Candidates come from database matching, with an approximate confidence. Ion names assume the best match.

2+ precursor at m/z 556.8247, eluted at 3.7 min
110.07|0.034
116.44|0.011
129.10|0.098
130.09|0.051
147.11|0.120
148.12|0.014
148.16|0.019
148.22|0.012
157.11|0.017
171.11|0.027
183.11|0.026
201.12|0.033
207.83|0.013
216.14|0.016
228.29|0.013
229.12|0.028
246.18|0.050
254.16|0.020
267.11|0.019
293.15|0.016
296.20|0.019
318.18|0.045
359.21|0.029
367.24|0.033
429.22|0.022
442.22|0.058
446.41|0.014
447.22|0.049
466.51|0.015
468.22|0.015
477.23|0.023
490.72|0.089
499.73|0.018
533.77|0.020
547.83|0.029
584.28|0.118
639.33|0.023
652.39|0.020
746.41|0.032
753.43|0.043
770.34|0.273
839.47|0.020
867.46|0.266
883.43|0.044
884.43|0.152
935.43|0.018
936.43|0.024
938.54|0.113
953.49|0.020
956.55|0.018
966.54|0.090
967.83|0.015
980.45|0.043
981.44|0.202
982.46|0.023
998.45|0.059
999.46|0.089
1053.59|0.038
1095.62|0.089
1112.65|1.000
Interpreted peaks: 129.10 y1-H2O | 130.09 y1-NH3 | 147.11 y1 | 246.18 y2 | 254.16 b2 | 318.18 b6-NH3^2 | 367.24 b3 | 547.83 p-H2O^2 | 652.39 b6 | 746.41 y7 | 753.43 b7 | 867.46 b8 | 938.54 y9-H2O | 956.55 y9 | 966.54 b9 | 1112.65 p
Putative IDs:
1. RPLPTSTNVK: 99%
Modified residues: none
Molecular formula: C48H85N15O15
Calculated monoisotopic mass: 1111.6350 Da
Cleavages seen: 7 of 9
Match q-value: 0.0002

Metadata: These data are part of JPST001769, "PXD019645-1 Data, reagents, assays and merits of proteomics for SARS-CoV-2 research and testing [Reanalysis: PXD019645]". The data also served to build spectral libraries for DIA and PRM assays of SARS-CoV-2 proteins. Protease for the digest: trypsin. MS/MS acquired on Orbitrap Fusion Lumos.